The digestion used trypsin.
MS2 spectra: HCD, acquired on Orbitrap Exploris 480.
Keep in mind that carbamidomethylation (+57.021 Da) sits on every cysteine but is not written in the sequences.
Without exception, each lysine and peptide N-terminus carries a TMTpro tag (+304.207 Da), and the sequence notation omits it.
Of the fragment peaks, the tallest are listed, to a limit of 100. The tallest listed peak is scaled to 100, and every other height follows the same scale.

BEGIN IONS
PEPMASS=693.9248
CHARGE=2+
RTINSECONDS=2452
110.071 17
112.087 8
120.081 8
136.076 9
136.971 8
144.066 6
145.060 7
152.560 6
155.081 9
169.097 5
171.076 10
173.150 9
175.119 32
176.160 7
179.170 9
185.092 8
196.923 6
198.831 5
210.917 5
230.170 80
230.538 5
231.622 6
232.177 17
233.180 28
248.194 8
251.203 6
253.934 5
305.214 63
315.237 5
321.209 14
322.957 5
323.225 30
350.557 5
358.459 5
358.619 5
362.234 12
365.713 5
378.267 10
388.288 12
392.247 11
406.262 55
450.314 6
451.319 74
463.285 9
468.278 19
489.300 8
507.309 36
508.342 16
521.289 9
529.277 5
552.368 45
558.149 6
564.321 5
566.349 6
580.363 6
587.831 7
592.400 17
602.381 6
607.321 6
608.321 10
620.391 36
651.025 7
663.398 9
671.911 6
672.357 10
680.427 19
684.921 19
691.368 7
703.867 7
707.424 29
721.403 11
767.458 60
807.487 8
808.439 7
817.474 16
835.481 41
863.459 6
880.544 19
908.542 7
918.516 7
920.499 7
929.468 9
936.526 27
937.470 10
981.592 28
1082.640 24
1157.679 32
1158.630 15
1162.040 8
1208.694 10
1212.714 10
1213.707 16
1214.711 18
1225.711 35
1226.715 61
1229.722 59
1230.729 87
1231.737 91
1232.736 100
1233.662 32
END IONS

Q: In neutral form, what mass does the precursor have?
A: 1385.835 Da, calculated as (m/z − 1.00728) × 2.

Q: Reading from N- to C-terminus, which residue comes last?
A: Lysine, symbol K.

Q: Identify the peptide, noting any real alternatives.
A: TTLSQTK, 99%

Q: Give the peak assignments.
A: 451.319: y1 | 552.368: y2 | 680.427: y3 | 767.458: y4 | 880.544: y5 | 981.592: y6 | 406.262: b1 | 507.309: b2 | 620.391: b3 | 707.424: b4 | 835.481: b5 | 936.526: b6 | 663.398: y3-NH3 | 489.300: b2-H2O | 602.381: b3-H2O | 817.474: b5-H2O | 918.516: b6-H2O | 378.267: a1 | 592.400: a3 | 807.487: a5 | 908.542: a6 | 684.921: parent-H2O²⁺ | 305.214: cleaved tag

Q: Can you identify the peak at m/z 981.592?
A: m/z 981.592 represents y6, namely the last 6 residues (TLSQTK), charge 1+.